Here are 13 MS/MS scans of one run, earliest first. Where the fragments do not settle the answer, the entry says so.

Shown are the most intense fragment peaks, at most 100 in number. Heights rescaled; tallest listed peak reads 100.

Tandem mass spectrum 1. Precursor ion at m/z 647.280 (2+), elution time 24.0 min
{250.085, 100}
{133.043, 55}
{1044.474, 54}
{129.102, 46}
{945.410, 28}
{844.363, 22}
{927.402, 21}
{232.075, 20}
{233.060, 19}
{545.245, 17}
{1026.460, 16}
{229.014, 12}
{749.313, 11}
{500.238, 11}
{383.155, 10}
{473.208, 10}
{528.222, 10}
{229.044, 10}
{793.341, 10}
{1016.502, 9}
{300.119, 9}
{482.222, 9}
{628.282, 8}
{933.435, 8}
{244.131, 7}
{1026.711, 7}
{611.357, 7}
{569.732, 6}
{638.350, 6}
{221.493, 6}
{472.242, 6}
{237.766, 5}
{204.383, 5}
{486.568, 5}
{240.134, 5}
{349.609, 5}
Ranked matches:
#1 KQC[Carbamidomethyl]QPSDTVC[Carbamidomethyl]A (90%)
Modifications: carbamidomethylation on C3 and carbamidomethylation on C10 | Calculated monoisotopic mass: 1292.5489 Da | Backbone bonds with an ion: 4 of 10 | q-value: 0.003 | From protein: Lymphocyte antigen 6H (LY6H, O94772) | Location: 43-53 | Taxon: Homo sapiens
Fragment annotation: 250.085 (y2+), 749.313 (y7+), 545.245 (b4+), 844.363 (b7+), 945.410 (b8+), 473.208 (b8++), 1044.474 (b9+), 232.075 (y2-H2O+), 240.134 (b2-NH3+), 528.222 (b4-NH3+), 927.402 (b8-H2O+), 1026.460 (b9-H2O+), 300.119 (int PSD), 500.238 (int PSDTV), 133.043 (immonium C(cam))

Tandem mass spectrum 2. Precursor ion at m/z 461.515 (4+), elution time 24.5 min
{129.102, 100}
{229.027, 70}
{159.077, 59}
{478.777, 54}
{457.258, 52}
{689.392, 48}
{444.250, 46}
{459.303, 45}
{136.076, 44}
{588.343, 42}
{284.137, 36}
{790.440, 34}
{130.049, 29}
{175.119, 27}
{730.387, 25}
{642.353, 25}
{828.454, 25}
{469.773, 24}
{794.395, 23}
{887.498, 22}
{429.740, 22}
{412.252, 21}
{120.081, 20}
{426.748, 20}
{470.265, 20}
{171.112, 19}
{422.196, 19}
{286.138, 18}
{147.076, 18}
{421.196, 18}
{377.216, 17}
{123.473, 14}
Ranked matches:
#1 KVIRSADVSPTTEGVKR (90%)
Modifications: none | Calculated monoisotopic mass: 1842.0323 Da | Backbone bonds with an ion: 6 of 16 | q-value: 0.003 | From protein: Tripartite motif-containing protein 2 (TRIM2, Q9C040) | Location: 420-436 | Taxon: Homo sapiens
Fragment annotation: 175.119 (y1+), 459.303 (y4+), 588.343 (y5+), 689.392 (y6+), 790.440 (y7+), 887.498 (y8+), 444.250 (y8++), 478.777 (b9++), 377.216 (b7-NH3++), 426.748 (b8-NH3++), 469.773 (b9-H2O++), 470.265 (b9-NH3++), 457.258 (p-NH3++++), 159.077 (int SA), 286.138 (int ADV)

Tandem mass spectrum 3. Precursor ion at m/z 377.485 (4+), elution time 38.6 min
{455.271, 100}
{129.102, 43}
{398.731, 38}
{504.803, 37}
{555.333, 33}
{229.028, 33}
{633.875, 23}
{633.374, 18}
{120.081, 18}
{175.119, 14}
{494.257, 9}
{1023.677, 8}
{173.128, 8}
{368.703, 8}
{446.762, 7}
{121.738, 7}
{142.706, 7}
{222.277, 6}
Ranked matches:
#1 KIGVTVLSRIH[Carbamidomethyl]AR (70%)
Fragment annotation: 175.119 (y1+), 398.731 (y6++), 455.271 (y7++), 504.803 (y8++), 555.333 (y9++), 633.374 (y11++), 446.762 (y7-NH3++), 633.875 (y11++ 13C)

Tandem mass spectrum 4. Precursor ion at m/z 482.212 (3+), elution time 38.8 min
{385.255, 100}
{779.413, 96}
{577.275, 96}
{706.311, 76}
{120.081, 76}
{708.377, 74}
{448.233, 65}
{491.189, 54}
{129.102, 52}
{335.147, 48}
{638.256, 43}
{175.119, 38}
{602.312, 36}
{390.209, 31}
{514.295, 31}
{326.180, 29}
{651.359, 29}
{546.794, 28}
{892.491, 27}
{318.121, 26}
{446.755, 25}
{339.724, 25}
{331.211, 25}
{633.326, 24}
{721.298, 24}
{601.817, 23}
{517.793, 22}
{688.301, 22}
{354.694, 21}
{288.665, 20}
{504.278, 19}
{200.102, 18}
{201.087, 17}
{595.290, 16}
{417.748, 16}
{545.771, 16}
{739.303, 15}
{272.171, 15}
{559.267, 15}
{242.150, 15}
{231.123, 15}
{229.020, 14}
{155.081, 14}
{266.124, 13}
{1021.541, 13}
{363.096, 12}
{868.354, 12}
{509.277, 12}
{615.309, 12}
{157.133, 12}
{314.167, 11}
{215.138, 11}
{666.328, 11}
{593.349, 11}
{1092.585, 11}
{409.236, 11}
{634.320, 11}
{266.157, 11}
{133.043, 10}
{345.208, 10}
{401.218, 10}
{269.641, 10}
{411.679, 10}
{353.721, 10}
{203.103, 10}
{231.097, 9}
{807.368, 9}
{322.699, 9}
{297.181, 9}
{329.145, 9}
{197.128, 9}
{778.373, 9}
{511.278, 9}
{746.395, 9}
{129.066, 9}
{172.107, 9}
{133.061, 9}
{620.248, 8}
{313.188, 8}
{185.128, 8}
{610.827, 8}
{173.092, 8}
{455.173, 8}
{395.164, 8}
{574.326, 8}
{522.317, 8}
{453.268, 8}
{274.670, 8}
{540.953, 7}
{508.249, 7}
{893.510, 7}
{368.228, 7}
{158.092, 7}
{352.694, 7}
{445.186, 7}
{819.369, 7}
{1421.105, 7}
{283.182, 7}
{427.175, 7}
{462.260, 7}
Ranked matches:
#1 KC[Carbamidomethyl]SDFTEEIC[Carbamidomethyl]R (99%)
Modifications: carbamidomethylation on C2 and carbamidomethylation on C10 | Calculated monoisotopic mass: 1443.6123 Da | Backbone bonds with an ion: 7 of 10 | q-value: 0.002 | From protein: Isocitrate dehydrogenase [NAD] subunit alpha, mitochondrial (IDH3A, P50213) | Location: 350-360 | Taxon: Homo sapiens
Fragment annotation: 175.119 (y1+), 335.147 (y2+), 448.233 (y3+), 577.275 (y4+), 706.311 (y5+), 807.368 (y6+), 491.189 (b4+), 638.256 (b5+), 739.303 (b6+), 868.354 (b7+), 158.092 (y1-NH3+), 318.121 (y2-NH3+), 559.267 (y4-H2O+), 688.301 (y5-H2O+), 620.248 (b5-H2O+), 721.298 (b6-H2O+), 363.096 (int C[Carbamidomethyl]SD), 120.081 (immonium F), 133.043 (immonium C(cam))

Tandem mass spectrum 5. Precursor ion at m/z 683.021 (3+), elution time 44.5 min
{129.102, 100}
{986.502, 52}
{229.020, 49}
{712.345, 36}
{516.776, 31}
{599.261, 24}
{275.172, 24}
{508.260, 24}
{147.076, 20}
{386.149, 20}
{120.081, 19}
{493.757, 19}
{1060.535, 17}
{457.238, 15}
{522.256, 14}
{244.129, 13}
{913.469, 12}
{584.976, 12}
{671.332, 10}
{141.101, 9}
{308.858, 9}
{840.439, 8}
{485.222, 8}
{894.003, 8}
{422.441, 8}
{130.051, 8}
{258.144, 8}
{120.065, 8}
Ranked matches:
#1 KLDEKNNAFPC[Carbamidomethyl]QVNIKQ isolated at M+1 (90%)
Modifications: carbamidomethylation on C11 | Calculated monoisotopic mass: 2045.0364 Da | Backbone bonds with an ion: 4 of 16 | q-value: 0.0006 | From protein: Anillin (ANLN, Q9NQW6) | Location: 702-718 | Taxon: Homo sapiens
Fragment annotation: 147.076 (y1+), 275.172 (y2+), 986.502 (y8+), 493.757 (y8++), 913.469 (b8+), 457.238 (b8++), 1060.535 (b9+), 130.051 (y1-NH3+), 258.144 (y2-NH3+), 522.256 (b9-NH3++), 386.149 (int PC[Carbamidomethyl]Q), 599.261 (int PC[Carbamidomethyl]QVN), 712.345 (int PC[Carbamidomethyl]QVNI), 120.081 (immonium F)

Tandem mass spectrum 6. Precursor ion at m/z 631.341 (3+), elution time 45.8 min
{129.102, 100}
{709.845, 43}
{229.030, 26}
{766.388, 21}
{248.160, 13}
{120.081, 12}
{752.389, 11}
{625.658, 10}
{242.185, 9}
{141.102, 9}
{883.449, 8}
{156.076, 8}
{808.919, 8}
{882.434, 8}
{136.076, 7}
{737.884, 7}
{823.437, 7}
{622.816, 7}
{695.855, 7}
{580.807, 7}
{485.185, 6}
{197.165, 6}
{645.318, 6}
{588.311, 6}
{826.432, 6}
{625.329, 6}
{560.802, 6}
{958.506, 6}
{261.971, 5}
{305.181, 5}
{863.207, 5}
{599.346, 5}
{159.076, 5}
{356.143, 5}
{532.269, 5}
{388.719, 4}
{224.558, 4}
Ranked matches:
#1 KLIQEQH[Carbamidomethyl]PEEELIKT (55%)
#2 KLIQE[Carbamidomethyl]QHPEEELIKT (20%)
Fragment annotation, assuming the first: 248.160 (y2+), 958.506 (y8+), 242.185 (b2+), 580.807 (b9++), 709.845 (b11++), 766.388 (b12++), 625.329 (p-H2O+++), 625.658 (p-NH3+++), 356.143 (int PEE), 485.185 (int PEEE)

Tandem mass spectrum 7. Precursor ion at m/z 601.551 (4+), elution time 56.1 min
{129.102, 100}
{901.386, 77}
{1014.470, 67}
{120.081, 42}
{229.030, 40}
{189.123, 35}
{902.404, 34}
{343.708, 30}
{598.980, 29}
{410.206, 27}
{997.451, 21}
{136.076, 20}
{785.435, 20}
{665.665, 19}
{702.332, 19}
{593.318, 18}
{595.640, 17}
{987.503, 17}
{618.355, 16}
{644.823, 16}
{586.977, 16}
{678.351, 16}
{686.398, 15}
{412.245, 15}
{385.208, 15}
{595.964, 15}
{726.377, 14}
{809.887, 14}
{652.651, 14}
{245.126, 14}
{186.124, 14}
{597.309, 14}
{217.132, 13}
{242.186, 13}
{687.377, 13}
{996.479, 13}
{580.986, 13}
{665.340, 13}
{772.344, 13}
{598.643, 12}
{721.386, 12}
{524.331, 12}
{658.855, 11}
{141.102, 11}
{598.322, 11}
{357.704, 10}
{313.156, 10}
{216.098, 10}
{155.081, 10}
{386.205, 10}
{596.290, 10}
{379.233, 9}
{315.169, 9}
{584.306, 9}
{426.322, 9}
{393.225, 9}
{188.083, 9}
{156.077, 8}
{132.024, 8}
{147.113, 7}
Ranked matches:
#1 KRLGC[Carbamidomethyl]VASQN[Deamidated]GEDAIKQHPFF (85%)
Modifications: carbamidomethylation on C5 and deamidation on N10 | Calculated monoisotopic mass: 2402.1801 Da | Backbone bonds with an ion: 6 of 20 | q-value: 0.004 | From protein: Protein kinase C epsilon type (PRKCE, Q02156) | Location: 648-668 | Taxon: Homo sapiens
Fragment annotation: 313.156 (y2+), 410.206 (y3+), 644.823 (y11++), 702.332 (y12++), 809.887 (y14++), 357.704 (b6++), 785.435 (b7+), 393.225 (b7++), 665.340 (b18+++), 598.322 (b5-NH3+), 120.081 (immonium F)

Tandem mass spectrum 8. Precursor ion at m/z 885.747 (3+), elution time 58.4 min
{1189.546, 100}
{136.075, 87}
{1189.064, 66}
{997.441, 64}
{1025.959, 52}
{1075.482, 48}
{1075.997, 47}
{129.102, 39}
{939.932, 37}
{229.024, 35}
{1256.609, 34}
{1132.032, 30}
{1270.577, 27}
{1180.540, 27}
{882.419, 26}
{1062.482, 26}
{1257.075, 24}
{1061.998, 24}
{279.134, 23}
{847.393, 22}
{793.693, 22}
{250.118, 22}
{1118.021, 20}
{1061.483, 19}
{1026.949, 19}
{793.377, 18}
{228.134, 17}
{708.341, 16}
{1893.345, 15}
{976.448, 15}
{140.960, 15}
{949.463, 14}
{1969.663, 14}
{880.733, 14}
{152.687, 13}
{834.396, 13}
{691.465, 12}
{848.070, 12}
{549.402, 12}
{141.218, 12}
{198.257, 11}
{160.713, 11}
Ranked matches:
#1 KNDVC[Carbamidomethyl]RPGRYYEQPDN[Deamidated]GVLNYP (90%)
Modifications: carbamidomethylation on C5 and deamidation on N16 | Calculated monoisotopic mass: 2654.2183 Da | Backbone bonds with an ion: 8 of 21 | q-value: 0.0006 | From protein: Sodium/potassium-transporting ATPase subunit beta-2 (ATP1B2, P14415) | Location: 125-146 | Taxon: Homo sapiens
Fragment annotation: 279.134 (y2+), 882.419 (b14++), 939.932 (b15++), 997.441 (b16++), 1025.959 (b17++), 1075.482 (b18++), 1132.032 (b19++), 1189.064 (b20++), 1270.577 (b21++), 1180.540 (b20-NH3++), 228.134 (int LN), 136.075 (immonium Y)

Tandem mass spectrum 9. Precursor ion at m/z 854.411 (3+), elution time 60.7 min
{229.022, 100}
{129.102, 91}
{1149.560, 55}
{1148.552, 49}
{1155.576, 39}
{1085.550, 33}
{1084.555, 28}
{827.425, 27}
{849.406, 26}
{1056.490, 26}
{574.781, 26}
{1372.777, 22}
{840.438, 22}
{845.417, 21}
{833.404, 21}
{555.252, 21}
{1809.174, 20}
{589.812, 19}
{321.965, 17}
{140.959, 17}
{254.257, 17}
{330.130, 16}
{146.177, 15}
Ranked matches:
#1 KNVASGGGGVGDGVQEPTTGNWRGM[Oxidation]L isolated at M+1 (45%)
#2 KNVASGGGGVGDGVQEPTTGNW[Oxidation]RGML isolated at M+1 (15%)
Fragment annotation, assuming the first: 849.406 (y7+), 1148.552 (y10+), 574.781 (y10++), 827.425 (b10+), 1056.490 (b13+), 1155.576 (b14+), 1084.555 (y10-CH4SO+), 1085.550 (y10-CH4SO+ 13C), 1149.560 (y10+ 13C)

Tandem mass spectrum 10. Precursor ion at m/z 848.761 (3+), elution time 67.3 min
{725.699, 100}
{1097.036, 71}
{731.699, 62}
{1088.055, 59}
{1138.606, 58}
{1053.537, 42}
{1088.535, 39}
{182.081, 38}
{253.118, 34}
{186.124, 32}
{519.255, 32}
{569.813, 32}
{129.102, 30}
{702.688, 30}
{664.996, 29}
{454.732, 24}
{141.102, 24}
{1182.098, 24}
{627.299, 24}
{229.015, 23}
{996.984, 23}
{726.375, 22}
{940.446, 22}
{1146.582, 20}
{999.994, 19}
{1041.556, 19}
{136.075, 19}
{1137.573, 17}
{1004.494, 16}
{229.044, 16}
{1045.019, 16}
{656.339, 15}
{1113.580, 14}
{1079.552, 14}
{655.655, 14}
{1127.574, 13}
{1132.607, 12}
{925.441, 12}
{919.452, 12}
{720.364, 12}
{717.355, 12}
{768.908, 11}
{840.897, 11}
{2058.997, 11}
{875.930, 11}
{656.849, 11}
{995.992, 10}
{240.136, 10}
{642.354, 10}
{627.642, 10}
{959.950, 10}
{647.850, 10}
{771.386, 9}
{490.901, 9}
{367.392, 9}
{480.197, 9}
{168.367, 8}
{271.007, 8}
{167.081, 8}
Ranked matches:
#1 K[Carbamidomethyl]AVTEQGHELSNEERNLLSVAY (20%)
#2 [Carbamidomethyl]-KAVTEQGHELSNEERNLLSVAY (10%)
Fragment annotation, assuming the first: 182.081 (y1+), 253.118 (y2+), 771.386 (b7+), 454.732 (b8++), 519.255 (b9++), 940.446 (b16++), 996.984 (b17++), 1053.537 (b18++), 1097.036 (b19++), 1146.582 (b20++), 1182.098 (b21++), 240.136 (b2-NH3+), 1045.019 (b18-NH3++), 1088.055 (b19-H2O++), 1088.535 (b19-NH3++), 1137.573 (b20-H2O++), 136.075 (immonium Y)

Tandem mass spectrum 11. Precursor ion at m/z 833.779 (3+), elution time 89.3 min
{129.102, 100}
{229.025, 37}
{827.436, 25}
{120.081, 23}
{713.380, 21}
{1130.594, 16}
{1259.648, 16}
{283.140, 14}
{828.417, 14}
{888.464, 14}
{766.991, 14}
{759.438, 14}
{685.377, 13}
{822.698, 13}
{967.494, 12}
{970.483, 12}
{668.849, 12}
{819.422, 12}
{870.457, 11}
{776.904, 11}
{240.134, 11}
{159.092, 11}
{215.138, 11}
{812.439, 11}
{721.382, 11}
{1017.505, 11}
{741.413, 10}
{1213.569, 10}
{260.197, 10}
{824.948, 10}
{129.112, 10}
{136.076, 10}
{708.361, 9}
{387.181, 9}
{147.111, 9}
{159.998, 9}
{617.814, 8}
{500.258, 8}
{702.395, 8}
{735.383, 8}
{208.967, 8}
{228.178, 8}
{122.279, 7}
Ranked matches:
#1 KAVEDGIKVADLELEEGLAEEKL isolated at M+1 (90%)
Modifications: none | Calculated monoisotopic mass: 2497.3163 Da | Backbone bonds with an ion: 8 of 22 | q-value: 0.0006 | From protein: Calcium/calmodulin-dependent protein kinase type IV (CAMK4, Q16566) | Location: 419-441 | Taxon: Homo sapiens
Fragment annotation: 260.197 (y2+), 702.395 (y6+), 759.438 (y7+), 888.464 (y8+), 1017.505 (y9+), 1130.594 (y10+), 1259.648 (y11+), 713.380 (b7+), 741.413 (b14++), 870.457 (b16++), 685.377 (y6-NH3+), 500.258 (y9-H2O++), 735.383 (y13-H2O++), 827.436 (p-H2O+++)

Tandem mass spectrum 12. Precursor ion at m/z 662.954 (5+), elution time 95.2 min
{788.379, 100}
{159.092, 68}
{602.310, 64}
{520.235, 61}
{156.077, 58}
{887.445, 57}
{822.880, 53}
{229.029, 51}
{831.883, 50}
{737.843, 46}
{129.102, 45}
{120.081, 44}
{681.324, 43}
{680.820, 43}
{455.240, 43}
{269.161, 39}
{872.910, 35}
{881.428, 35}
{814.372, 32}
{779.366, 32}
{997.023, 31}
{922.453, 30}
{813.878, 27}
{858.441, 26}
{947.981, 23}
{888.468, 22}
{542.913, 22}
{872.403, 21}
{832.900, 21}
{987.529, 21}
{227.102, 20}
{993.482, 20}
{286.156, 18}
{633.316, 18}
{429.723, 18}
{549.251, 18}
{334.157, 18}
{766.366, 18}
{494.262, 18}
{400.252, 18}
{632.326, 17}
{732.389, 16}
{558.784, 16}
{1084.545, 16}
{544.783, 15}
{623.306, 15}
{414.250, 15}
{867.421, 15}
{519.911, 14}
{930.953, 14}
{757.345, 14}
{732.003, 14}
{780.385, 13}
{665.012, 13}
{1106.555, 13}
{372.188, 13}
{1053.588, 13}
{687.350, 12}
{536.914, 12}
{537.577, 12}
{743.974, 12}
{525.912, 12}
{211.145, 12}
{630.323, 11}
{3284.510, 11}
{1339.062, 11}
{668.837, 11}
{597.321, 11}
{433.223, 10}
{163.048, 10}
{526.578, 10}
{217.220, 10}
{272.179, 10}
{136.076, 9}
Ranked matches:
#1 KNRSSAVDPEPQVKLEDVLPLAFTRLC[Carbamidomethyl]EP isolated at M+2 (90%)
Modifications: carbamidomethylation on C27 | Calculated monoisotopic mass: 3307.7235 Da | Backbone bonds with an ion: 7 of 28 | From protein: Heterochromatin protein 1-binding protein 3 (HP1BP3, Q5SSJ5) | Location: 245-273 | Taxon: Homo sapiens
Fragment annotation: 922.453 (y7+), 993.482 (y8+), 1106.555 (y9+), 602.310 (y10++), 858.441 (b8+), 429.723 (b8++), 1084.545 (b10+), 997.023 (b18++), 665.012 (b18+++), 227.102 (y2-H2O+), 544.783 (y9-H2O++), 120.081 (immonium F)

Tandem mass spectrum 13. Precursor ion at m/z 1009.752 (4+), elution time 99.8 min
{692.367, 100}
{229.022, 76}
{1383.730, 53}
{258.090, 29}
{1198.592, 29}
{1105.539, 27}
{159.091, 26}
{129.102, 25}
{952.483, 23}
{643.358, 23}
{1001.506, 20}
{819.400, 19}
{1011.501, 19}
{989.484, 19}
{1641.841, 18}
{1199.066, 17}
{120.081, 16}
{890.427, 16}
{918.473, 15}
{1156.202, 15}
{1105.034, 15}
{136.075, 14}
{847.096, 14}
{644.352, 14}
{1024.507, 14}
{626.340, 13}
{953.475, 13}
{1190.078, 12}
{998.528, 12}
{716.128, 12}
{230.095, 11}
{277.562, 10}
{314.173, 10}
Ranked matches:
#1 KFPAAQPPDPNQPAKIETDYWPC[Carbamidomethyl]PPSLAVVETEWR isolated at M+1 (45%)
#2 KFPAAQPPDPN[Deamidated]QPAKIETDYWPC[Carbamidomethyl]PPSLAVVETEWR (10%)
Fragment annotation, assuming the first: 819.400 (y6+), 918.473 (y7+), 1383.730 (y12+), 692.367 (y12++), 643.358 (b6+), 952.483 (b9+), 1105.034 (b20++), 626.340 (b6-NH3+), 230.095 (int PC[Carbamidomethyl]-CO), 258.090 (int PC[Carbamidomethyl]), 120.081 (immonium F), 136.075 (immonium Y), 159.091 (immonium W), 1105.539 (b20++ 13C)

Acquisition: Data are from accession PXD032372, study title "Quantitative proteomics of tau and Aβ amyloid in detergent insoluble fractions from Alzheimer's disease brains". The sample was taken from Homo sapiens. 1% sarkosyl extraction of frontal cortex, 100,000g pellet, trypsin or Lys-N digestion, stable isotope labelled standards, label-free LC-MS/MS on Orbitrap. Protease used: Lys-N. Run on Orbitrap Eclipse, fragmented with HCD.